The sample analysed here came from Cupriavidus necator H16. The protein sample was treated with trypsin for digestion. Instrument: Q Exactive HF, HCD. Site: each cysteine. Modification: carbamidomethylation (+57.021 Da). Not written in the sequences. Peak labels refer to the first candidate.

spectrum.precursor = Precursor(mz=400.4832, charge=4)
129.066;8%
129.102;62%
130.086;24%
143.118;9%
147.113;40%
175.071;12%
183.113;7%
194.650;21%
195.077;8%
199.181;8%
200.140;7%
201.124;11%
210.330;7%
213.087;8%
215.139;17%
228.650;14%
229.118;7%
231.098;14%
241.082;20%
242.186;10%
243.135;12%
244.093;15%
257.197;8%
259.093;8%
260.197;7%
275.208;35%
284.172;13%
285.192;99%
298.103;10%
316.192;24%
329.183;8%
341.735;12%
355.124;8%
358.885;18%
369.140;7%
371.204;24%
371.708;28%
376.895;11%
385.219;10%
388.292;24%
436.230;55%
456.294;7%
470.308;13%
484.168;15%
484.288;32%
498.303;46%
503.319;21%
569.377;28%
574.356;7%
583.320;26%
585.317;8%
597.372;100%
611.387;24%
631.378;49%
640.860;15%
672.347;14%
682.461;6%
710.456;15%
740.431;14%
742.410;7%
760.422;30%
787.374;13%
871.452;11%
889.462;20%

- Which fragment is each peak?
  147.113 = y1+ +K, 275.208 = y2+ +K, 388.292 = y3+ +I, 194.650 = y3++, 503.319 = y4+ +D, 574.356 = y5+ +A, 631.378 = y6+ +G, 316.192 = y6++, 760.422 = y7+ +E, 889.462 = y8+ +E, 371.204 = b3+ +VN[Deamidated]R, 484.288 = b4+ +L, 597.372 = b5+ +L, 710.456 = b6+ +I, 129.102 = y1-H2O+, 130.086 = y1-NH3+, 257.197 = y2-H2O+, 742.410 = y7-H2O+, 371.708 = y7-H2O++, 871.452 = y8-H2O+, 436.230 = y8-H2O++, 456.294 = a4+, 569.377 = a5+, 682.461 = a6+, 129.066 = internal GA, 201.124 = internal DI-CO, 215.139 = internal IE-CO, 229.118 = internal DI, 231.098 = internal EE-CO, 241.082 = internal EE-H2O, 242.186 = internal IK, 243.135 = internal IE, 244.093 = internal GAD, 259.093 = internal EE, 385.219 = internal N[Deamidated]RL, 498.303 = internal N[Deamidated]RLL

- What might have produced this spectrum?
  VN[Deamidated]RLLIEEGADIKK
P(correct): 0.98

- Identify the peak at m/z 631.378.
  m/z 631.378 is identified as y6+, representing the last 6 residues (GADIKK), charge 1+.